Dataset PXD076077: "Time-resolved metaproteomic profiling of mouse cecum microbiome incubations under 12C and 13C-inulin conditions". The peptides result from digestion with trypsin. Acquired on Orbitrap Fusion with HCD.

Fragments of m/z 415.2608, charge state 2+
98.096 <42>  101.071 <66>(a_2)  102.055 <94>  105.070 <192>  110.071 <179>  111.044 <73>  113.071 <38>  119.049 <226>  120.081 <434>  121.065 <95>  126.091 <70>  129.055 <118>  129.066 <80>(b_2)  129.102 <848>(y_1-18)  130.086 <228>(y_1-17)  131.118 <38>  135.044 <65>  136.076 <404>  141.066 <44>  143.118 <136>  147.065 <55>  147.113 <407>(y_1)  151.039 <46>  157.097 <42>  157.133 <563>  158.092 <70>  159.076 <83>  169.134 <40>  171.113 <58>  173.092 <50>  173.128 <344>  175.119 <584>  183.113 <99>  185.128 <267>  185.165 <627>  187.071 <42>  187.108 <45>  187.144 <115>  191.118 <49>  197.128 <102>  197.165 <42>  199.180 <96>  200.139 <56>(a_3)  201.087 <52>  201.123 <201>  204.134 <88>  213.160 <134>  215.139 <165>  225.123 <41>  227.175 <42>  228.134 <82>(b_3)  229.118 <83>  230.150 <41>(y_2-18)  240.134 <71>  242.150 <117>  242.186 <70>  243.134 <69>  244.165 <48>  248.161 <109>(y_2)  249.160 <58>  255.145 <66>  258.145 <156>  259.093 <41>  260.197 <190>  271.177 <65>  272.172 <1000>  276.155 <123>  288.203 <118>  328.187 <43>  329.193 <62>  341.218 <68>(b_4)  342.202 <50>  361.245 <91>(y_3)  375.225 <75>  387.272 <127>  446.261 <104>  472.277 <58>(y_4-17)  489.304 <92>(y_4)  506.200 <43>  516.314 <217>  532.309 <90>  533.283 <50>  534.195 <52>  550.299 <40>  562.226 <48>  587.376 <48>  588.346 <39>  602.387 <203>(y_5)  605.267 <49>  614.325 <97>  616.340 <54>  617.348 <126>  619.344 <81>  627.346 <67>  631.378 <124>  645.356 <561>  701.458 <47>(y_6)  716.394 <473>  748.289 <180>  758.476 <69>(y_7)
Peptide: AGVIQLTK (confidence 80%) / NILQTLK (confidence 10%)